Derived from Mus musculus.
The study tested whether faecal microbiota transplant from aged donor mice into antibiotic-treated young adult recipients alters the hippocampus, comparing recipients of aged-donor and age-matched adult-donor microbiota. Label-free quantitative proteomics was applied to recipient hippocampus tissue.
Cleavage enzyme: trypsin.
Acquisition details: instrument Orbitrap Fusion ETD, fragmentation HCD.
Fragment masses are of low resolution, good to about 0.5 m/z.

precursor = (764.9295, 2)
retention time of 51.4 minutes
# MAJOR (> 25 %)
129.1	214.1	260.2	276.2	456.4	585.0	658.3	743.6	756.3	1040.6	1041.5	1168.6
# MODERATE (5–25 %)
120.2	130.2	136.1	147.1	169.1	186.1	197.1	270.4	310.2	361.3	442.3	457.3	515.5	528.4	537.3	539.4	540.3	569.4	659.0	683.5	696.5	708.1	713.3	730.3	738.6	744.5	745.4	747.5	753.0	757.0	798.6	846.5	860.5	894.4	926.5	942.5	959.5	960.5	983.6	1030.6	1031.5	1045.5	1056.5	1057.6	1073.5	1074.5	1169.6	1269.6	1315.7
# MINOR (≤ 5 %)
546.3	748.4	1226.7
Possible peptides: {"(carb)-AVFKGGQDNIPVLK": "80%", "something unlisted": "20%"}
Ions assigned: {"120.2": "imm F", "129.1": "y1-H2O", "147.1": "y1", "186.1": "a2", "214.1": "b2", "260.2": "y2", "361.3": "b3", "456.4": "y4", "457.3": "y4 13C", "537.3": "b10 2+", "546.3": "b5", "569.4": "y5", "585.0": "y11 2+", "658.3": "y12 2+", "683.5": "y6", "708.1": "y13 2+", "713.3": "b7-H2O", "798.6": "y7", "846.5": "b8", "926.5": "y8", "942.5": "b9-H2O", "960.5": "b9", "983.6": "y9", "1040.6": "y10", "1041.5": "y10 13C", "1045.5": "a10", "1056.5": "b10-NH3", "1057.6": "b10-NH3 13C", "1073.5": "b10", "1074.5": "b10 13C", "1168.6": "y11", "1169.6": "y11 13C", "1269.6": "b12", "1315.7": "y12"}